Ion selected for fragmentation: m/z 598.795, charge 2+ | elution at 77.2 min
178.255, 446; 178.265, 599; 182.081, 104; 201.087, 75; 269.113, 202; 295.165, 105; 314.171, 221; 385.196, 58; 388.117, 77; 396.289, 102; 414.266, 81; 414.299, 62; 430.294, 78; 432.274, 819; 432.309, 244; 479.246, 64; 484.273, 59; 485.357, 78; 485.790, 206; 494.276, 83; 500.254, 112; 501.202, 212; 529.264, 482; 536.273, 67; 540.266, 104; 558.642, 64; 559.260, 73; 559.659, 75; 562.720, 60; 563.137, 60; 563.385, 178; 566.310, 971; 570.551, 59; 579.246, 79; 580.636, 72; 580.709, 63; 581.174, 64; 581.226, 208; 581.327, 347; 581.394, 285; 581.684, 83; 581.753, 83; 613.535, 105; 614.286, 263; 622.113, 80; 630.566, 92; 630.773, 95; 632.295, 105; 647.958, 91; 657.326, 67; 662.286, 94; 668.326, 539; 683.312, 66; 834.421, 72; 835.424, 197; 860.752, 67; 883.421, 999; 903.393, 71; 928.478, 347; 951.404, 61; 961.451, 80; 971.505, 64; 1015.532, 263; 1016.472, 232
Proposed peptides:
1. AEIPEQFLSY: 0.99
Formula: C56H81N11O18 | Intensity explained: 27% | Bond coverage: 6 of 9 | Observed mass: 1195.575 Da
Peak labels:
883.421	y7
668.326	b6
529.264	y4
928.478	b8
314.171	b3
269.113	y2
540.266	b5
182.081	y1
201.087	b2
657.326	y5
Probable second peptide in the scan: SFTSIM(+15.99)GYLY/2 at m/z 599.28, with y2 295.165, b5 536.273, y5 662.286, b8 903.393, b9 1016.472

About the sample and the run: The sample was sourced from Homo sapiens. Recorded for this sample: material: brain tumor tissue; clinical group: medulloblastoma; extract: HLA class I immunoprecipitation (W6/32). Take into account that no protease digestion was applied to these peptides. Fragmentation by CID; spectra measured on Orbitrap Fusion Lumos.